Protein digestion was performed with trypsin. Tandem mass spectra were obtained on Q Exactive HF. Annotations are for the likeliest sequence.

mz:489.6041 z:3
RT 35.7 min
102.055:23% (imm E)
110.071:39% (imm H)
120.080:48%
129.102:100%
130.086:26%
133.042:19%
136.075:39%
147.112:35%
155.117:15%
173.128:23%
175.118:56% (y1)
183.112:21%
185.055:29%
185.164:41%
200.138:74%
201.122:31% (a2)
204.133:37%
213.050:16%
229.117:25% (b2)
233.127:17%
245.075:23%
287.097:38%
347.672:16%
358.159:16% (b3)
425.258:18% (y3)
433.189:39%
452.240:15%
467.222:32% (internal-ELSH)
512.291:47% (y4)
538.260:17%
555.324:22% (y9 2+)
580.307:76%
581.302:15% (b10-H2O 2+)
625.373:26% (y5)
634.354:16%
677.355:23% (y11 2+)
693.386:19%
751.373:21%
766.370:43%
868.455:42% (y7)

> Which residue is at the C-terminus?
Arginine, i.e. R.

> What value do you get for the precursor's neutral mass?
First m/z − 1.00728, then × 3: 1465.790 Da.

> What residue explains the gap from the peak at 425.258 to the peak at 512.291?
They sit 87.033 apart, and that matches serine (S) (residue mass 87.032).

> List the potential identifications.
LDELKNELSHLR [99%]

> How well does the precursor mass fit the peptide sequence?
The calculated value is m/z 489.6036, and the resulting error is +1.1 ppm.

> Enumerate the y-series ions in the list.
y1, y3, y4, y5, y7, y9 and y11.

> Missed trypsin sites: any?
Yes, 1: after K5.